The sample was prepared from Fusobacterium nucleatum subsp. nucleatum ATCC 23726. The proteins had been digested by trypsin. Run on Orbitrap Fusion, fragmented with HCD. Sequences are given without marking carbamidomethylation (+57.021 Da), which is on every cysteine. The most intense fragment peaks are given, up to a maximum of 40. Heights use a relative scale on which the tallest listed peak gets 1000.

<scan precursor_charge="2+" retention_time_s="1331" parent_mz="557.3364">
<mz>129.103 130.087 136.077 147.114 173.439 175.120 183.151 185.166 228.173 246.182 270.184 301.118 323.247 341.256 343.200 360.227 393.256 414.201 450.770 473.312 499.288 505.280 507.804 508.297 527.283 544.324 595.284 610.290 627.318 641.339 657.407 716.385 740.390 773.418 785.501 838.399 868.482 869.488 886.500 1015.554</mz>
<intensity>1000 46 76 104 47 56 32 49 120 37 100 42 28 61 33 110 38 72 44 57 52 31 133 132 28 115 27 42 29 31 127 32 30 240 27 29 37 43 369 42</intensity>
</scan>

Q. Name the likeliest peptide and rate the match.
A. VKLGNEINVK 99%

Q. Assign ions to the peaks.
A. y1-H2O = 129.103, y1-NH3 = 130.087, y1 = 147.114, b2 = 228.173, y2 = 246.182, int(GNE) = 301.118, b3-H2O = 323.247, b3 = 341.256, y3-NH3 = 343.200, y3 = 360.227, int(LGNE) = 414.201, y4 = 473.312, y9-NH3(2+) = 499.288, y9(2+) = 507.804, y6 = 716.385, y7 = 773.418, b8 = 868.482, y8-NH3 = 869.488, y8 = 886.500

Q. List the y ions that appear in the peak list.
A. y1, y2, y3, y4, y6, y7, y8 and y9.